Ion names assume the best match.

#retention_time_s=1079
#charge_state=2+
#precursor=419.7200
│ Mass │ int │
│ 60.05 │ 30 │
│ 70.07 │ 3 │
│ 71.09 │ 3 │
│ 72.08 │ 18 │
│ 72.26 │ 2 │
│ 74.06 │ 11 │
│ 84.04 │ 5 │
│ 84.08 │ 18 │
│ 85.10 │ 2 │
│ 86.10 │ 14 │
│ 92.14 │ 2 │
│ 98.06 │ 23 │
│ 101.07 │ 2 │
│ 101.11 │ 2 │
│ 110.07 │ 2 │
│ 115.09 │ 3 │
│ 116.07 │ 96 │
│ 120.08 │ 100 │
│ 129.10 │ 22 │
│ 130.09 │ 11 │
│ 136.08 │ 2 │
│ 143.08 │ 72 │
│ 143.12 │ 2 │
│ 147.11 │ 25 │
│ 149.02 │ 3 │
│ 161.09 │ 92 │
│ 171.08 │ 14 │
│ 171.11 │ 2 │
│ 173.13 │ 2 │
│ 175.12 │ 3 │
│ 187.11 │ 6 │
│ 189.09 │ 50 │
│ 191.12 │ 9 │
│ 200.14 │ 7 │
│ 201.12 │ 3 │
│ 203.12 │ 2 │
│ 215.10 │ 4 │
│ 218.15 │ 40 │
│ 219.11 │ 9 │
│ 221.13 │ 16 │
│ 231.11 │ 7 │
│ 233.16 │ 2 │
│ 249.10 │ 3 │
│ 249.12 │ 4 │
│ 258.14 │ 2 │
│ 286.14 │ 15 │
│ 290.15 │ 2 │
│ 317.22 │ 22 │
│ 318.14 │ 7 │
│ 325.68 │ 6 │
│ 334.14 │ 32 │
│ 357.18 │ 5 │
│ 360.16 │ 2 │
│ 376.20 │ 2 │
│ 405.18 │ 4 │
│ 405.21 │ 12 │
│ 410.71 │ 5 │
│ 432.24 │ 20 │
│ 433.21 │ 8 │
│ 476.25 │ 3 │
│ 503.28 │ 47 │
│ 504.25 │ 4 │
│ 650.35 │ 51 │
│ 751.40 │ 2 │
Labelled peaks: 60.05: a1; 72.08: immonium V; 74.06: immonium T; 84.08: immonium K-NH3; 101.11: immonium K; 120.08: immonium F; 129.10: y1-H2O; 130.09: y1-NH3; 143.12: internal VA-CO; 147.11: y1; 161.09: a2; 171.08: b2-H2O; 171.11: internal VA; 187.11: internal DV-CO; 189.09: b2; 191.12: internal FA-CO; 200.14: y2-H2O; 201.12: y2-NH3; 215.10: internal DV; 218.15: y2; 219.11: internal FA; 221.13: internal TF-CO; 231.11: internal TF-H2O; 249.12: internal TF; 286.14: internal ADV; 317.22: y3; 318.14: b3-H2O; 325.68: y6^2; 334.14: internal FAD; 357.18: internal ADVA; 376.20: y7^2; 410.71: precursor-H2O^2; 432.24: y4; 433.21: internal FADV; 503.28: y5; 650.35: y6; 751.40: y7
Candidate peptides: {"STFADVAK": "99%"}
Mass error: +2.6 ppm
Intensity explained: 72%
Cleavages seen: 7 of 7
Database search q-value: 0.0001
Protein match: Phosphopentomutase (deoB, A3DD83)
Species: Acetivibrio thermocellus
Precursor neutral mass: 837.425 Da
Stretches of unproven order: none

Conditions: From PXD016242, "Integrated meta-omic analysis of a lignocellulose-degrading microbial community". Sample details: organism: SEM1b microbial consortium (Ruminiclostridium thermocellum, Coprothermobacter proteolyticus, Methanothermobacter thermautotrophicus and others); material: cells from culture; medium: spruce cellulose medium; time: 23 h. The peptides come from proteins digested with trypsin. Instrument used: Q Exactive. Fragmentation used: HCD.